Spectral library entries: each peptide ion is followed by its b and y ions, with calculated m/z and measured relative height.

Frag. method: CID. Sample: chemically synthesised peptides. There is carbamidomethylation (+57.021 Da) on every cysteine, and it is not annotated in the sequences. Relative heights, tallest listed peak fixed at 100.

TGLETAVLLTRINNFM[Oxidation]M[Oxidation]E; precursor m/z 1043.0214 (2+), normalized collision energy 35
```text
295.10 = 4 [y2]
401.20 = 3 [b4]
442.13 = 31 [y3]
502.25 = 1 [b5]
573.29 = 4 [b6]
578.34 = 1 [b11++]
589.20 = 29 [y4]
594.26 = 2 [y9++]
634.88 = 1 [b12++]
672.36 = 11 [b7]
703.24 = 31 [y5]
707.35 = 2 [y11++]
785.44 = 16 [b8]
792.40 = 3 [y13++]
817.29 = 47 [y6]
822.46 = 4 [b15++]
895.98 = 12 [b16++]
898.52 = 13 [b9]
907.44 = 4 [y15++]
930.37 = 46 [y7]
969.49 = 21 [b17++]
992.50 = 2 [y17++]
999.57 = 21 [b10]
1086.47 = 27 [y8]
1155.67 = 62 [b11]
1187.52 = 34 [y9]
1268.76 = 100 [b12]
1300.60 = 24 [y10]
1382.80 = 57 [b13]
1413.69 = 20 [y11]
1496.84 = 41 [b14]
1512.75 = 6 [y12]
1583.79 = 2 [y13]
1643.91 = 32 [b15]
1684.84 = 2 [y14]
1790.95 = 8 [b16]
```

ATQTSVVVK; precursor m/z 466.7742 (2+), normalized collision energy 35
```text
147.11 = 11 [y1]
173.09 = 17 [b2]
246.18 = 19 [y2]
266.18 = 1 [y5++]
301.15 = 7 [b3]
345.25 = 20 [y3]
380.73 = 100 [y7++]
402.20 = 18 [b4]
431.26 = 19 [y8++]
444.32 = 30 [y4]
489.23 = 6 [b5]
531.35 = 24 [y5]
588.30 = 8 [b6]
632.40 = 50 [y6]
687.37 = 11 [b7]
760.46 = 46 [y7]
786.44 = 15 [b8]
861.50 = 1 [y8]
```

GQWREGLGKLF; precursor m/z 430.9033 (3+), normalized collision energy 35
```text
166.09 = 3 [y1]
186.09 = 9 [b2]
204.14 = 1 [y3++]
232.65 = 1 [y4++]
264.64 = 1 [b4++]
279.17 = 1 [y2]
289.19 = 1 [y5++]
329.16 = 1 [b5++]
357.67 = 2 [b6++]
372.17 = 1 [b3]
382.22 = 1 [y7++]
407.27 = 2 [y3]
414.21 = 8 [b7++]
442.72 = 1 [b8++]
460.27 = 6 [y8++]
464.29 = 10 [y4]
506.77 = 1 [b9++]
528.27 = 1 [b4]
553.31 = 100 [y9++]
563.31 = 6 [b10++]
577.37 = 2 [y5]
617.34 = 4 [y10++]
634.39 = 2 [y6]
657.31 = 1 [b5]
714.33 = 1 [b6]
763.43 = 1 [y7]
827.42 = 1 [b7]
884.44 = 1 [b8]
919.54 = 1 [y8]
1012.53 = 1 [b9]
```

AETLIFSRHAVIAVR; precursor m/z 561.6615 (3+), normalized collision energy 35
```text
173.12 = 3 [y3++]
175.12 = 2 [y1]
201.09 = 6 [b2]
274.19 = 1 [y2]
279.19 = 1 [y5++]
302.13 = 7 [b3]
345.22 = 3 [y3]
383.24 = 3 [y7++]
415.22 = 5 [b4]
458.31 = 15 [y4]
459.76 = 4 [b8++]
461.29 = 10 [y8++]
504.81 = 15 [y9++]
528.29 = 20 [b9++]
528.30 = 20 [b5]
557.38 = 8 [y5]
563.80 = 1 [b10++]
578.34 = 65 [y10++]
613.34 = 13 [b11++]
628.41 = 12 [y6]
634.88 = 74 [y11++]
669.88 = 5 [b12++]
675.37 = 3 [b6]
691.42 = 38 [y12++]
705.40 = 5 [b13++]
741.95 = 100 [y13++]
754.93 = 2 [b14++]
762.40 = 1 [b7]
765.47 = 4 [y7]
806.47 = 5 [y14++]
918.50 = 5 [b8]
921.57 = 1 [y8]
1008.61 = 1 [y9]
1055.56 = 1 [b9]
1126.60 = 1 [b10]
1225.67 = 1 [b11]
```

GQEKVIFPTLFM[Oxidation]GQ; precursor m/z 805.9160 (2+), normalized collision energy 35
```text
315.13 = 2 [b3]
351.13 = 6 [y3]
443.22 = 4 [b4]
450.25 = 1 [b8++]
498.20 = 18 [y4]
542.29 = 19 [b5]
557.32 = 1 [b10++]
611.29 = 9 [y5]
630.85 = 1 [b11++]
655.38 = 95 [b6]
704.37 = 8 [b12++]
712.33 = 3 [y6]
713.38 = 5 [y12++]
732.88 = 5 [b13++]
777.41 = 1 [y13++]
802.45 = 1 [b7]
809.39 = 1 [y7]
899.50 = 3 [b8]
956.45 = 100 [y8]
1000.55 = 7 [b9]
1069.54 = 10 [y9]
1113.63 = 22 [b10]
1168.61 = 4 [y10]
1260.70 = 10 [b11]
1296.70 = 1 [y11]
1407.73 = 3 [b12]
1425.74 = 1 [y12]
1464.76 = 2 [b13]
```

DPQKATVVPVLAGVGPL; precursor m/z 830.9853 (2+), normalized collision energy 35
```text
229.15 = 1 [y2]
286.18 = 8 [y3]
341.15 = 3 [b3]
385.24 = 2 [y4]
420.23 = 1 [b8++]
442.27 = 11 [y5]
468.76 = 1 [b9++]
469.24 = 4 [b4]
513.30 = 11 [y6]
518.30 = 1 [b10++]
540.28 = 5 [b5]
574.84 = 1 [b11++]
610.36 = 7 [b12++]
626.39 = 12 [y7]
638.87 = 5 [b13++]
641.33 = 6 [b6]
688.40 = 5 [b14++]
716.91 = 5 [b15++]
725.46 = 9 [y8]
740.39 = 84 [b7]
765.44 = 13 [b16++]
773.47 = 7 [y16++]
822.51 = 95 [y9]
839.46 = 73 [b8]
921.58 = 100 [y10]
936.51 = 2 [b9]
1020.65 = 4 [y11]
1035.58 = 11 [b10]
1121.69 = 3 [y12]
1148.67 = 10 [b11]
1192.73 = 2 [y13]
1219.70 = 14 [b12]
1276.73 = 3 [b13]
1320.82 = 1 [y14]
1375.79 = 15 [b14]
1432.82 = 11 [b15]
1448.88 = 1 [y15]
1529.87 = 1 [b16]
```

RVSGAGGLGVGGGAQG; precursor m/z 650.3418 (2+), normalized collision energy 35
```text
204.10 = 6 [y2]
256.18 = 3 [b2]
275.14 = 3 [y3]
332.16 = 4 [y4]
343.21 = 4 [b3]
378.21 = 1 [b9++]
389.18 = 6 [y5]
400.23 = 2 [b4]
446.20 = 33 [y6]
456.26 = 3 [b11++]
471.27 = 11 [b5]
513.28 = 14 [b13++]
528.29 = 13 [b6]
545.27 = 12 [y7]
548.80 = 28 [b14++]
585.31 = 13 [b7]
602.29 = 28 [y8]
612.83 = 100 [b15++]
698.39 = 34 [b8]
715.37 = 6 [y9]
755.42 = 13 [b9]
772.39 = 4 [y10]
829.42 = 7 [y11]
854.48 = 73 [b10]
900.45 = 4 [y12]
911.51 = 16 [b11]
957.47 = 5 [y13]
968.53 = 9 [b12]
1025.55 = 9 [b13]
1044.51 = 4 [y14]
1096.59 = 33 [b14]
1143.58 = 1 [y15]
```

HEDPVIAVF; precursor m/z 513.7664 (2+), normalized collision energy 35
```text
166.09 = 4 [y1]
240.10 = 1 [b4++]
265.15 = 3 [y2]
267.11 = 1 [b2]
289.63 = 1 [b5++]
336.19 = 2 [y3]
346.17 = 1 [b6++]
381.69 = 22 [b7++]
382.14 = 22 [b3]
431.23 = 100 [b8++]
449.28 = 2 [y4]
479.19 = 1 [b4]
548.34 = 1 [y5]
578.26 = 1 [b5]
645.40 = 1 [y6]
691.34 = 4 [b6]
760.42 = 1 [y7]
762.38 = 14 [b7]
861.45 = 9 [b8]
889.47 = 1 [y8]
```

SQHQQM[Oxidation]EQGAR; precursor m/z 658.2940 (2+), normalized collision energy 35
```text
303.18 = 5 [y3]
353.16 = 9 [b3]
354.16 = 2 [y6++]
431.24 = 5 [y4]
443.18 = 4 [b7++]
481.22 = 6 [b4]
550.75 = 100 [y9++]
560.28 = 5 [y5]
571.24 = 4 [b10++]
609.27 = 17 [b5]
614.78 = 4 [y10++]
756.31 = 5 [b6]
835.37 = 29 [y7]
885.35 = 9 [b7]
963.43 = 24 [y8]
1100.49 = 7 [y9]
1141.47 = 4 [b10]
```

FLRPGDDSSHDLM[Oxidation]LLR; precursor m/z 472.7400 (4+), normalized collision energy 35
```text
175.12 = 4 [y1]
201.15 = 3 [y3++]
209.13 = 5 [b3++]
261.16 = 24 [b2]
274.66 = 2 [y4++]
286.17 = 3 [b5++]
288.20 = 10 [y2]
305.17 = 1 [y7+++]
331.21 = 7 [y5++]
343.68 = 10 [b6++]
363.19 = 3 [y9+++]
371.51 = 8 [b10+++]
388.72 = 4 [y6++]
401.20 = 47 [b7++]
401.29 = 47 [y3]
401.53 = 47 [y10+++]
409.85 = 41 [b11+++]
417.26 = 18 [b3]
439.87 = 3 [y11+++]
444.71 = 7 [b8++]
457.25 = 100 [y7++]
488.23 = 1 [b9++]
491.23 = 19 [y13+++]
496.56 = 16 [b13+++]
500.77 = 11 [y8++]
514.31 = 1 [b4]
534.25 = 1 [b14+++]
548.32 = 18 [y4]
556.76 = 5 [b10++]
571.34 = 5 [b5]
601.80 = 46 [y10++]
614.27 = 24 [b11++]
659.31 = 13 [y11++]
661.41 = 11 [y5]
670.82 = 30 [b12++]
686.36 = 6 [b6]
687.82 = 7 [y12++]
736.35 = 12 [y13++]
744.33 = 11 [b13++]
776.43 = 10 [y6]
800.87 = 2 [b14++]
801.39 = 6 [b7]
814.40 = 1 [y14++]
857.42 = 1 [b15++]
870.94 = 1 [y15++]
888.42 = 1 [b8]
913.49 = 1 [y7]
975.45 = 1 [b9]
1087.56 = 1 [y9]
1340.62 = 1 [b12]
```

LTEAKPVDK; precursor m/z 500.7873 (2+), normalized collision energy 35
```text
147.11 = 3 [y1]
215.14 = 17 [b2]
229.63 = 1 [y4++]
262.14 = 7 [y2]
272.16 = 1 [b5++]
293.68 = 1 [y5++]
329.20 = 6 [y6++]
344.18 = 4 [b3]
361.21 = 1 [y3]
370.22 = 1 [b7++]
393.72 = 24 [y7++]
415.22 = 9 [b4]
427.73 = 2 [b8++]
444.25 = 100 [y8++]
458.26 = 38 [y4]
543.31 = 4 [b5]
586.36 = 20 [y5]
640.37 = 7 [b6]
657.39 = 53 [y6]
739.43 = 9 [b7]
786.44 = 77 [y7]
854.46 = 26 [b8]
887.48 = 11 [y8]
```

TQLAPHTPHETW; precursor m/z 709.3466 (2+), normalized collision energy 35
```text
205.10 = 1 [y1]
230.11 = 19 [b2]
306.14 = 8 [y2]
343.20 = 23 [b3]
375.20 = 1 [b7++]
414.23 = 18 [b4]
435.19 = 2 [y3]
454.21 = 1 [y7++]
492.26 = 6 [b9++]
502.73 = 7 [y8++]
511.29 = 1 [b5]
538.25 = 3 [y9++]
556.78 = 22 [b10++]
572.25 = 6 [y4]
594.79 = 12 [y10++]
607.30 = 71 [b11++]
648.35 = 11 [b6]
658.82 = 4 [y11++]
669.30 = 25 [y5]
749.39 = 16 [b7]
770.35 = 11 [y6]
846.45 = 2 [b8]
907.41 = 7 [y7]
983.51 = 12 [b9]
1004.46 = 100 [y8]
1075.50 = 28 [y9]
1112.55 = 19 [b10]
1188.58 = 24 [y10]
1213.60 = 2 [b11]
```

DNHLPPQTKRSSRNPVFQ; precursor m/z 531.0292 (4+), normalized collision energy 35
```text
184.07 = 1 [b3++]
230.08 = 1 [b2]
289.14 = 1 [b5++]
294.14 = 6 [y2]
337.67 = 1 [b6++]
344.51 = 1 [b9+++]
364.20 = 1 [y9+++]
367.14 = 6 [b3]
380.71 = 1 [y6++]
393.21 = 2 [y3]
401.70 = 3 [b7++]
424.22 = 1 [y7++]
425.56 = 1 [b11+++]
440.58 = 2 [y11+++]
452.22 = 4 [b8++]
454.57 = 3 [b12+++]
467.74 = 3 [y8++]
480.22 = 14 [b4]
490.27 = 12 [y4]
506.60 = 4 [b13+++]
515.61 = 20 [y13+++]
516.27 = 5 [b9++]
544.62 = 4 [b14+++]
545.79 = 1 [y9++]
547.97 = 16 [y14+++]
576.97 = 3 [b15+++]
577.27 = 3 [b5]
585.66 = 5 [y15+++]
594.32 = 2 [b10++]
604.31 = 11 [y5]
609.84 = 21 [y10++]
609.99 = 21 [b16+++]
631.35 = 14 [y16+++]
659.01 = 100 [b17+++]
660.36 = 7 [y11++]
669.36 = 3 [y17+++]
681.35 = 1 [b12++]
724.39 = 3 [y12++]
759.40 = 1 [b13++]
760.41 = 1 [y6]
802.38 = 1 [b7]
816.42 = 1 [b14++]
821.44 = 3 [y14++]
847.44 = 1 [y7]
864.95 = 1 [b15++]
877.99 = 1 [y15++]
903.43 = 1 [b8]
914.48 = 3 [b16++]
934.47 = 1 [y8]
```

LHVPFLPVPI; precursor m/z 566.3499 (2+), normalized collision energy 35
```text
229.15 = 50 [y2]
251.15 = 1 [b2]
328.22 = 1 [y3]
350.22 = 5 [b3]
354.22 = 1 [b6++]
402.74 = 2 [b7++]
425.28 = 13 [y4]
447.27 = 1 [b4]
452.28 = 3 [b8++]
500.80 = 8 [b9++]
509.81 = 2 [y9++]
538.36 = 7 [y5]
594.34 = 2 [b5]
685.43 = 1 [y6]
707.42 = 21 [b6]
782.48 = 4 [y7]
804.48 = 1 [b7]
881.55 = 1 [y8]
903.55 = 100 [b8]
1000.60 = 1 [b9]
1018.61 = 1 [y9]
```